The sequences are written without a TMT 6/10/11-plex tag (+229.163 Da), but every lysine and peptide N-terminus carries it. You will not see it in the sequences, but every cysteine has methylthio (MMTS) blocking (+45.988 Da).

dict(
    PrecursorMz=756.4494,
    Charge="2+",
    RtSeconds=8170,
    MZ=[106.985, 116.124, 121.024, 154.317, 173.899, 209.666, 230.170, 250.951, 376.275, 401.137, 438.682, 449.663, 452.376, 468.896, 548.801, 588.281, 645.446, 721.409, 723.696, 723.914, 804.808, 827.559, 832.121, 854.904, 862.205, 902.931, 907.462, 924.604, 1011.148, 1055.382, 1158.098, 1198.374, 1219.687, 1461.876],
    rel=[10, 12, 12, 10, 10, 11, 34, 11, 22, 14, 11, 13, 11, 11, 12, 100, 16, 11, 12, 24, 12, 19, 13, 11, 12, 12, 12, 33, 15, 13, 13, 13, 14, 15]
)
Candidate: ENDPPIAVAK
ID confidence: 0.90
Monoisotopic mass: 1510.8761 Da
Error: +5.4 ppm
Intensity explained: 36%
Bonds covered: 3 of 9
Precursor neutral mass: 1510.884 Da
Residues the ladder does not order: E1-D3, P5-A9
Explained peaks: {"whole tag": 230.170, "y1": 376.275, "b3": 588.281, "y6": 827.559, "y7": 924.604}

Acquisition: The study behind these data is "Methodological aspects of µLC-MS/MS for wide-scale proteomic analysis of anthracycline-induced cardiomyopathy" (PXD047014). Organism(s): Oryctolagus cuniculus. Recorded for this sample: strain: New Zealand White; material: left ventricular myocardium; tmt channels: daunorubicin-treated and saline control, 3 animals each. enzyme=trypsin. Run on Q Exactive, fragmented with HCD.